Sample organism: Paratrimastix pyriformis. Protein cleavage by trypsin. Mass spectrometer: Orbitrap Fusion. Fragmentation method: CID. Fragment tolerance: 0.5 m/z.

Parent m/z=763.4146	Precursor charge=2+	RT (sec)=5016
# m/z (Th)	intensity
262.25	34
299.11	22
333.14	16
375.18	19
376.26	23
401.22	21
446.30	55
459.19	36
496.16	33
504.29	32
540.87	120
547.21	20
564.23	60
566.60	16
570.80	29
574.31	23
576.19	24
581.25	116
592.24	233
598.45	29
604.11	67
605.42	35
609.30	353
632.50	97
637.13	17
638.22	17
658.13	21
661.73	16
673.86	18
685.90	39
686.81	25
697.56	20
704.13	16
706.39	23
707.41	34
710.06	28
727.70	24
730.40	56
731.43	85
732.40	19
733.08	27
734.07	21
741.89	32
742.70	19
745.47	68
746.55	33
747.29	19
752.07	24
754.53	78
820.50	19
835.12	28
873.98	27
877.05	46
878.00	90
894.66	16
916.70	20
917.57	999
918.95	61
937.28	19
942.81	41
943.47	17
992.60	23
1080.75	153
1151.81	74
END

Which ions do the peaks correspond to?
262.25 b2 | 376.26 y1 | 446.30 b4 | 504.29 y2 | 540.87 y8^2 | 581.25 a5 | 592.24 b5-NH3 | 609.30 b5 | 632.50 y4 | 706.39 b6 | 754.53 precursor-H2O^2 | 917.57 y7 | 1080.75 y8 | 1151.81 y9

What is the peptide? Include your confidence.
FNIAYPSTGAQK[TMT6plex], 0.99

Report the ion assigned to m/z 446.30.
Peak at m/z 446.30, assigned b4: the first 4 residues (FNIA), charge 1+.

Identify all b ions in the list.
b2, b4, b5 and b6.

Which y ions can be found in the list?
y1, y2, y4, y7, y8 and y9.